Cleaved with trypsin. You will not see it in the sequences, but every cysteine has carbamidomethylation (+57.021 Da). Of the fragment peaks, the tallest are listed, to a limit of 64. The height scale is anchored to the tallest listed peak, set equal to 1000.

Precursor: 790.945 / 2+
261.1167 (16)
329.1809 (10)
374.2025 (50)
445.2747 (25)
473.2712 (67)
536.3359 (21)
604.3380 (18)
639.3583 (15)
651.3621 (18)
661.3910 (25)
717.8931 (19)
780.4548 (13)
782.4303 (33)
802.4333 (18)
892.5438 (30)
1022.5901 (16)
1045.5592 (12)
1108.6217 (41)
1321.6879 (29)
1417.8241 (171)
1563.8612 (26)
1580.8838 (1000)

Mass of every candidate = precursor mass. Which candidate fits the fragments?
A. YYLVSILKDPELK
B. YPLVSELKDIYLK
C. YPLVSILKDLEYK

B. Series b and y, matched ions: 3 for A, 11 for B and 5 for C.

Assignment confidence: very high, 99%
Annotated peaks: 536.3359: y4; 651.3621: y5; 892.5438: y7; 1108.6217: y9; 604.3380: y10++; 1417.8241: y12; 261.1167: b2; 374.2025: b3; 473.2712: b4; 802.4333: b7; 1045.5592: b9; 1321.6879: b11; 717.8931: b12++; 445.2747: a4; 782.4303: precursor-NH3++; 1580.8838: precursor